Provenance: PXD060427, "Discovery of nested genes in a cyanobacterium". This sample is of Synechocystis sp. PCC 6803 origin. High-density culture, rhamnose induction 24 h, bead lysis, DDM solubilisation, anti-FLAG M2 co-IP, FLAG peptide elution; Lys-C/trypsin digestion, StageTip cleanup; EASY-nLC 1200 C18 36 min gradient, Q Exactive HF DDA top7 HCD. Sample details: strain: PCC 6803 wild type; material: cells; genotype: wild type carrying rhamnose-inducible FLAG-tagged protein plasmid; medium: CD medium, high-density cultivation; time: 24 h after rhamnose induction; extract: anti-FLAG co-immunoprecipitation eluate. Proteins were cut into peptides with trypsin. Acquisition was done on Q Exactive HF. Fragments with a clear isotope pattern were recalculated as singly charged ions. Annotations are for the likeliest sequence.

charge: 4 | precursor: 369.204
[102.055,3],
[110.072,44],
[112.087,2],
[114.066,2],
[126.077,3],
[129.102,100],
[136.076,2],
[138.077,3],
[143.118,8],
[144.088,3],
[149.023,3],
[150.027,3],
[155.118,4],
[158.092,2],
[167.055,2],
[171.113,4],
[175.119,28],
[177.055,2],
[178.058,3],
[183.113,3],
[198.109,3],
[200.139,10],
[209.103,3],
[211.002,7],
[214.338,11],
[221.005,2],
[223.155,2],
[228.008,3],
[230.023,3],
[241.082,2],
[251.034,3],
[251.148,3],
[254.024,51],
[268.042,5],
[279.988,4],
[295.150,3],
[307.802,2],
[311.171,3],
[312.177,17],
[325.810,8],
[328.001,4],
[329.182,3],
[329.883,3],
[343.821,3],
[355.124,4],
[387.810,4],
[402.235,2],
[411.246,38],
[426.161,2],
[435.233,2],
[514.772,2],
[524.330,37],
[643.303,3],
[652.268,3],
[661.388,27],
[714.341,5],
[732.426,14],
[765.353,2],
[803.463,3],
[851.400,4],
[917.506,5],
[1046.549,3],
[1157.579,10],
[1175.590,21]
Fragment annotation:
  102.055 imm E
  110.072 imm H
  112.087 imm R-NH3
  143.118 a2+
  158.092 y1-NH3+
  171.113 b2+
  175.119 y1+
  200.139 internal-AK
  209.103 internal-AH
  223.155 internal-HI-CO
  251.148 internal-HI
  295.150 y2-NH3+
  311.171 internal-AKE-H2O
  312.177 y2+
  329.182 internal-AKE
  402.235 y7++
  411.246 y3+
  435.233 y11+++
  514.772 y9-H2O++
  524.330 y4+
  661.388 y5+
  732.426 y6+
  803.463 y7+
  917.506 y8+
  1046.549 y9+
  1157.579 y10-H2O+
  1175.590 y10+
Hits:
- VAKEENAAHIVHR (confidence 0.99)
Modifications: none | Calculated mass: 1472.7848 Da | Intensity explained: 52% | Backbone bonds with an ion: 11 of 12 | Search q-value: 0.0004 | Protein match: Large ribosomal subunit protein uL4 (rplD, P73319) | Protein positions: 23-35